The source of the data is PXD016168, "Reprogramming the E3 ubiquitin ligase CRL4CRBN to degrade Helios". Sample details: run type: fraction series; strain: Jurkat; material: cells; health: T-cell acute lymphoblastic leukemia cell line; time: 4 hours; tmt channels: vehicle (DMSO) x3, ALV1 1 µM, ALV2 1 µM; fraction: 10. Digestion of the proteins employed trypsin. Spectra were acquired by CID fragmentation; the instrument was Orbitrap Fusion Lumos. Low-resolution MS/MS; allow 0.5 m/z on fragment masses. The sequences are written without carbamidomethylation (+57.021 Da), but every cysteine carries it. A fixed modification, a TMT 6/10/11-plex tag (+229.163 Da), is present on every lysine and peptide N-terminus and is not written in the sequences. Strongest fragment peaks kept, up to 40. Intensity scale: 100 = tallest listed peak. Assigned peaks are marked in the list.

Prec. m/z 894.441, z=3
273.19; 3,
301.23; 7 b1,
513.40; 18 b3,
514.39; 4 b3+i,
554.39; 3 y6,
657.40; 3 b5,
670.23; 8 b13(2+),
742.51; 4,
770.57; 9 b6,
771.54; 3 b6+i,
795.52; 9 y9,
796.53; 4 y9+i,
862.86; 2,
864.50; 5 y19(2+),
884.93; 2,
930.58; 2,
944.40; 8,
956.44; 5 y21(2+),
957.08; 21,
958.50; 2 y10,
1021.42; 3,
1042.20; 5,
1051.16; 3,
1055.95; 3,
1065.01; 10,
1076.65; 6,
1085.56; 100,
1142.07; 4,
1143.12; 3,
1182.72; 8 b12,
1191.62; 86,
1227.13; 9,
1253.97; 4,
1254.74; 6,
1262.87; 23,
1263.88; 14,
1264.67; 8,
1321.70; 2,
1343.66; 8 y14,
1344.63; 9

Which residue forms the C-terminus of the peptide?
Arginine, symbol R.

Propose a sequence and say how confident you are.
APDSGLPSGGGGRPGCAYPGSPGPGAR (confidence 99%)

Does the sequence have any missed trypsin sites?
Count: 0.

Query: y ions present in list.
y6, y9, y10, y14, y19 and y21.